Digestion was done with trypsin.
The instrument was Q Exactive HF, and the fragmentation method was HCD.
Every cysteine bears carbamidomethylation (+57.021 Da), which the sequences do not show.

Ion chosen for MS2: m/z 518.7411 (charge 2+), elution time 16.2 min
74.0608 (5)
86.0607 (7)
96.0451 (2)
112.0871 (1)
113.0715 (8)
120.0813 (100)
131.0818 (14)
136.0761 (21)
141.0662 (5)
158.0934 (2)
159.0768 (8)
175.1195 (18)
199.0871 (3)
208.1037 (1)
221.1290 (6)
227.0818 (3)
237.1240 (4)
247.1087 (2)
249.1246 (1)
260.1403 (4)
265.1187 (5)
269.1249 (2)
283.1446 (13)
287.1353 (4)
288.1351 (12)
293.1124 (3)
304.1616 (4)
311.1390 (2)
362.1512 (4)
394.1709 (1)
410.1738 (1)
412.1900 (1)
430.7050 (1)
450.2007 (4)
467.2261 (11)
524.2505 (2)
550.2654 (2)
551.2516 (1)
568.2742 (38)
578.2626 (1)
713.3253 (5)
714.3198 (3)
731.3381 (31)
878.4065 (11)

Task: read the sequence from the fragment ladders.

The neutral mass calculated from the precursor m/z 518.7411 and charge 2+ is 1035.468 Da.

We read the y series from the C-terminus, starting from water plus a proton (19.018):
y1 175.1195: +156.1017 = R
y2 304.1616: +129.0421 = E
y3 467.2261: +163.0645 = Y
y4 568.2742: +101.0481 = T
y5 731.3381: +163.0639 = Y
y6 878.4065: +147.0684 = F
What is left from the last y ion to MH+: 158.07 = tentatively A + S, or G + T, order unknown

Sequence with mass gaps: <gap 158.07>FYTYER.

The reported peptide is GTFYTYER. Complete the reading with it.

158.07 Da is GT, whose residues add up to 158.069.
Its calculated mass is 1035.466 Da, and the precursor gives 1035.468.

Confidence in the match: 99%
Assignments: 74.0608 [Imm-T], 112.0871 [Imm-R-NH3], 120.0813 [Imm-F], 131.0818 [a2], 136.0761 [Imm-Y], 141.0662 [b2-H2O], 158.0934 [y1-NH3], 159.0768 [b2], 175.1195 [y1], 221.1290 [int TF-CO], 237.1240 [int YT-CO], 247.1087 [int YT-H2O], 249.1246 [int TF], 265.1187 [int YT], 283.1446 [int FY-CO], 287.1353 [y2-NH3], 288.1351 [b3-H2O], 293.1124 [int YE], 304.1616 [y2], 311.1390 [int FY], 412.1900 [int TFY], 430.7050 [y6-H2O^2], 450.2007 [y3-NH3], 467.2261 [y3], 550.2654 [y4-H2O], 551.2516 [y4-NH3], 568.2742 [y4], 713.3253 [y5-H2O], 731.3381 [y5], 878.4065 [y6]